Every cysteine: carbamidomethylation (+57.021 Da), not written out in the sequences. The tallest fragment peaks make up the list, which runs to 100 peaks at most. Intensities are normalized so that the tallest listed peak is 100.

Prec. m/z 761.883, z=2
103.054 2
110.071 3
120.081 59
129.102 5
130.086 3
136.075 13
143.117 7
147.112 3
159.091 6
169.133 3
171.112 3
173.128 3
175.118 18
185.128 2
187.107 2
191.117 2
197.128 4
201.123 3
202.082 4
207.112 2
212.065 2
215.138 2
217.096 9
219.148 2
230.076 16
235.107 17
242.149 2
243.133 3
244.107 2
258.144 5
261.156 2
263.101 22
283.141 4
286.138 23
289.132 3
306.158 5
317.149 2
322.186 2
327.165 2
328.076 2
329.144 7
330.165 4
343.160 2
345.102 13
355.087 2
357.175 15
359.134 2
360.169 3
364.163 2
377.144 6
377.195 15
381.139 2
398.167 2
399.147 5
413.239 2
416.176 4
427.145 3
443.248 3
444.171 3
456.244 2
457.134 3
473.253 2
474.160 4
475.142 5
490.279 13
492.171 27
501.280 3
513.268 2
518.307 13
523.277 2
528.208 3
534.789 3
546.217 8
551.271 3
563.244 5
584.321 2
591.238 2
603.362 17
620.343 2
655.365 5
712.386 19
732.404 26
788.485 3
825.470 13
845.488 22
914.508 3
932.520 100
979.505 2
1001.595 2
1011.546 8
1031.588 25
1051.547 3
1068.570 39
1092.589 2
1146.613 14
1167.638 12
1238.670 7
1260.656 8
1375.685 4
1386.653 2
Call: FDNDVSLEIIAMR [confident]
Elemental formula: C66H107N17O22S | Matched intensity: 61% | Cleavages seen: 12 of 12 | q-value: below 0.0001
Peaks accounted for:
- y1, 175.12
- y2, 306.16
- y3, 377.20
- y4, 490.28
- y5, 603.36
- y6, 732.40
- y7, 845.49
- y8, 932.52
- y9, 1031.59
- y10, 1146.61
- y11, 1260.66
- y12, 1375.69
- b2, 263.10
- b3, 377.14
- b4, 492.17
- b5, 591.24
- y2-17, 289.13
- y3-17, 360.17
- y4-17, 473.25
- y8-18, 914.51
- b3-18, 359.13
- b4-18, 474.16
- b4-17, 475.14
- a2, 235.11
- a5, 563.24
- int. SL-28, 173.13
- int. IA, 185.13
- int. VS, 187.11
- int. SL, 201.12
- int. DN-28, 202.08
- int. LE-28, 215.14
- int. DN, 230.08
- int. LE, 243.13
- int. NDV, 329.14
- int. SLE, 330.17
- int. DND, 345.10
- int. NDVS, 416.18
- int. SLEI, 443.25
- int. DNDV, 444.17
- F immonium, 120.08

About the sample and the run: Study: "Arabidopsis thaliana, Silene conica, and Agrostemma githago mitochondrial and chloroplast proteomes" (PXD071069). Sample details: organism: Arabidopsis thaliana; strain: Col-0; material: purified chloroplasts from rosette leaves; time: about 9 weeks after sowing; medium: potting mix, short day (10 h light); extract: PreOmics iST lysis, S-trap tryptic digest. Proteolysis was carried out with trypsin. Data were collected with HCD fragmentation on Q Exactive HF.